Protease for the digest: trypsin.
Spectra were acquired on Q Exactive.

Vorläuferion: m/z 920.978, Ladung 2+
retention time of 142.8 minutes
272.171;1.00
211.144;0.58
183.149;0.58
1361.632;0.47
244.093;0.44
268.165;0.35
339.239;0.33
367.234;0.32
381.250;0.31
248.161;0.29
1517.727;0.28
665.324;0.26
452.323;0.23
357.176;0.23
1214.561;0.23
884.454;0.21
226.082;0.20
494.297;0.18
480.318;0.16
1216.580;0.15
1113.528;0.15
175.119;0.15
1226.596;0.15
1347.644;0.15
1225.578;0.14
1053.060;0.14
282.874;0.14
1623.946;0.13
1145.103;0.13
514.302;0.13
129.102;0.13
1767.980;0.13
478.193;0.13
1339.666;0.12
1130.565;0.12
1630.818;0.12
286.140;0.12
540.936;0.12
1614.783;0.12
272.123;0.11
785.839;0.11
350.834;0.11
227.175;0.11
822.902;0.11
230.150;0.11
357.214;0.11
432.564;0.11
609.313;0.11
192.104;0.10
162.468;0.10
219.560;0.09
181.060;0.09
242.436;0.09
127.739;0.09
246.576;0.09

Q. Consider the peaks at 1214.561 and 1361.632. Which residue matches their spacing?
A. The gap amounts to 147.071; the matching residue is phenylalanine (F) at residue mass 147.068.

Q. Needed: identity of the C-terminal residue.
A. Lysine (K).

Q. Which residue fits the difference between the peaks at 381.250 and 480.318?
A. Peak-to-peak difference 99.068; matches valine (V), residue mass 99.068.

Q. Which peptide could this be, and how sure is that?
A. LPLGVFTNDFQDFVTK
Confidence: 99%

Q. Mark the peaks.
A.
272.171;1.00 n/a
211.144;0.58 b2
183.149;0.58 a2
1361.632;0.47 y11
244.093;0.44 n/a
268.165;0.35 int(PLG)
339.239;0.33 n/a
367.234;0.32 int(PLGV)
381.250;0.31 b4
248.161;0.29 y2
1517.727;0.28 y13
665.324;0.26 n/a
452.323;0.23 a5
357.176;0.23 n/a
1214.561;0.23 y10
884.454;0.21 y7
226.082;0.20 n/a
494.297;0.18 y4
480.318;0.16 b5
1216.580;0.15 n/a
1113.528;0.15 y9
175.119;0.15 n/a
1226.596;0.15 n/a
1347.644;0.15 b12
1225.578;0.14 n/a
1053.060;0.14 n/a
282.874;0.14 n/a
1623.946;0.13 n/a
1145.103;0.13 n/a
514.302;0.13 int(PLGVF)
129.102;0.13 y1-H2O
1767.980;0.13 n/a
478.193;0.13 int(FTND)
1339.666;0.12 n/a
1130.565;0.12 n/a
1630.818;0.12 y14
286.140;0.12 n/a
540.936;0.12 n/a
1614.783;0.12 n/a
272.123;0.11 n/a
785.839;0.11 n/a
350.834;0.11 n/a
227.175;0.11 n/a
822.902;0.11 n/a
230.150;0.11 y2-H2O
357.214;0.11 n/a
432.564;0.11 n/a
609.313;0.11 y5
192.104;0.10 n/a
162.468;0.10 n/a
219.560;0.09 n/a
181.060;0.09 n/a
242.436;0.09 n/a
127.739;0.09 n/a
246.576;0.09 n/a

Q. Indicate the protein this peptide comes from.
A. Dual specificity mitogen-activated protein kinase kinase 2 (MAP2K2, A0A671WQD6), residues 332 to 347.

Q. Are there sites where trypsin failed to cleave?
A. No site was missed.

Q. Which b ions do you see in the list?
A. b2, b4, b5 and b12.